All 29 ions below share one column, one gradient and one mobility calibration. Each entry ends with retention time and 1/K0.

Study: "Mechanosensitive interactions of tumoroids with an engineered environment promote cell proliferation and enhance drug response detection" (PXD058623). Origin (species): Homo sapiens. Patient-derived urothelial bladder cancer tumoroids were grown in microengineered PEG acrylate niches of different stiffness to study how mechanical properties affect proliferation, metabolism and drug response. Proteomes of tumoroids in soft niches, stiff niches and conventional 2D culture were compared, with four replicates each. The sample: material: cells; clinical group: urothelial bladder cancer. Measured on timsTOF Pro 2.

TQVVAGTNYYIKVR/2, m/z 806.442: 20.9 min, 1/K0 1.105
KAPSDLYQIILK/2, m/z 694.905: 31.2 min, 1/K0 0.986
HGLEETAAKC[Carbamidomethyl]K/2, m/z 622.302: 8.7 min, 1/K0 0.879
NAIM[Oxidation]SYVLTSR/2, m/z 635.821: 24.2 min, 1/K0 0.906
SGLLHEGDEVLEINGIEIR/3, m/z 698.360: 34.2 min, 1/K0 0.942
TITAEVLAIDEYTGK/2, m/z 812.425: 34.3 min, 1/K0 1.081
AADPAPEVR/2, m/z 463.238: 9.4 min, 1/K0 0.755
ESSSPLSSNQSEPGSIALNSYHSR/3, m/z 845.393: 21.5 min, 1/K0 1.038
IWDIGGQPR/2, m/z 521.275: 24.0 min, 1/K0 0.800
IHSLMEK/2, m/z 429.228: 9.6 min, 1/K0 0.765
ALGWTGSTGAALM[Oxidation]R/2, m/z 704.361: 25.1 min, 1/K0 0.953
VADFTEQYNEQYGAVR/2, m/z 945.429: 23.7 min, 1/K0 1.062
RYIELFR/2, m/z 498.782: 23.1 min, 1/K0 0.846
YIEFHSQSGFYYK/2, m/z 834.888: 24.5 min, 1/K0 1.045
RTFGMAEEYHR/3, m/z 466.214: 11.4 min, 1/K0 0.763
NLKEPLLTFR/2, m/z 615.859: 27.4 min, 1/K0 0.912
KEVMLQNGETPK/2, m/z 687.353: 9.9 min, 1/K0 0.938
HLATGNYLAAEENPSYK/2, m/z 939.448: 25.5 min, 1/K0 1.096
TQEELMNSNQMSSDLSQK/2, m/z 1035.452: 21.2 min, 1/K0 1.127
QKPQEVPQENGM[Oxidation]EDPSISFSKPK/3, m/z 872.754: 15.6 min, 1/K0 0.996
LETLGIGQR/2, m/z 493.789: 19.6 min, 1/K0 0.801
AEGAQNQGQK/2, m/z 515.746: 7.8 min, 1/K0 0.834
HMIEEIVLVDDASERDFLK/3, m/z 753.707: 33.9 min, 1/K0 0.997
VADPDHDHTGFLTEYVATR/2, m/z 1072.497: 25.7 min, 1/K0 1.154
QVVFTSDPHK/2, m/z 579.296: 11.2 min, 1/K0 0.866
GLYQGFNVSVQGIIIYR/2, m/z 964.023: 39.3 min, 1/K0 1.115
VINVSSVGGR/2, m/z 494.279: 14.6 min, 1/K0 0.798
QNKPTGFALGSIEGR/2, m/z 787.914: 22.2 min, 1/K0 0.998
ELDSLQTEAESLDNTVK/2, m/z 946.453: 30.8 min, 1/K0 1.109